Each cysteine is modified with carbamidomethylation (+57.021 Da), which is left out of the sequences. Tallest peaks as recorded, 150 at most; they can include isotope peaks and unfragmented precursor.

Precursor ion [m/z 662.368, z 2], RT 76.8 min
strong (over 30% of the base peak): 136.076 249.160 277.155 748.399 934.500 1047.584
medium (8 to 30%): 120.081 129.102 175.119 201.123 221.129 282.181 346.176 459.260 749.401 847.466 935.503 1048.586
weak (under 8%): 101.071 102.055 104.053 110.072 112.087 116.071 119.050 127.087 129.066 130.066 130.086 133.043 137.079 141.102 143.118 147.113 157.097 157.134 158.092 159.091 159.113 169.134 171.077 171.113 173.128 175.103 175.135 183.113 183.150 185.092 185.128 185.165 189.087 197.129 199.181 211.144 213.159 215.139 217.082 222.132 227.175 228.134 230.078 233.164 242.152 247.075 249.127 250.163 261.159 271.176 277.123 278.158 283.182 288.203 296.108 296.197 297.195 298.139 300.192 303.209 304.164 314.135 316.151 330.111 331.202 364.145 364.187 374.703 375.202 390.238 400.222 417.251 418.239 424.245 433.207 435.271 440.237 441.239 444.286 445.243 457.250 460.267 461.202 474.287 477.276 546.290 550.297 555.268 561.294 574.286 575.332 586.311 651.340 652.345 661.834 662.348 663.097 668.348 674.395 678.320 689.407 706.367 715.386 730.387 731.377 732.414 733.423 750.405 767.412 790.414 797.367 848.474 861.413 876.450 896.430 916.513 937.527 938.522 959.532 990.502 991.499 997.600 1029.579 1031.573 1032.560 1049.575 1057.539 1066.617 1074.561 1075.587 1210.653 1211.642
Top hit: LYLSVPSEFIR
Chance of being right: 99%
Theoretical neutral mass: 1322.7234 Da
Share of listed intensity explained: 73%
Species: Dreissena polymorpha
Precursor neutral mass: 1322.721 Da
Order not shown by the fragments: S7-E8
Peak annotations:
- y6, 748.40
- a2, 249.16
- immonium Y, 136.08
- y8, 934.50
- b2, 277.16
- y9, 1047.58
- y6 M+1, 749.40
- y1, 175.12
- y8 M+1, 935.50
- y9 M+1, 1048.59
- immonium F, 120.08
- internal LSV-H2O, 282.18
- y7, 847.47
- internal YLS-H2O, 346.18
- b4-H2O, 459.26
- internal LS, 201.12
- a2 M+1, 250.16
- y3, 435.27
- y6-NH3, 731.38
- internal SE, 217.08
- b2 M+1, 278.16
- y6^2, 374.70
- internal PSEF, 461.20
- y7 M+1, 848.47
- internal LS-CO, 173.13
- y2, 288.20
- immonium E, 102.06
- internal PSE, 314.14
- y5, 651.34
- b3, 390.24
- internal LSV, 300.19
- y10, 1210.65
- internal YLS, 364.19
- internal SE-CO, 189.09
- internal VP-CO, 169.13
- internal PS, 185.09
- y6-H2O, 730.39
- internal LS-H2O, 183.11
- immonium Y M+1, 137.08
- y2-NH3, 271.18
- internal PSEFI, 574.29
- internal FI, 261.16
- y1-NH3, 158.09
- immonium R-NH3, 112.09
- internal FI-CO, 233.16
- internal VP, 197.13
- y6 M+2, 750.41
- y9-H2O, 1029.58
- b4, 477.28
- internal PS-CO, 157.10
- b4-H2O M+1, 460.27
- y5 M+1, 652.35
- y6^2 M+1, 375.20
- internal LSV-H2O M+1, 283.18

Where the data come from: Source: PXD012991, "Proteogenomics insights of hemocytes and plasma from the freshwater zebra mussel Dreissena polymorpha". Origin (species): Dreissena polymorpha. The peptides result from digestion with trypsin. Recorded on Q Exactive.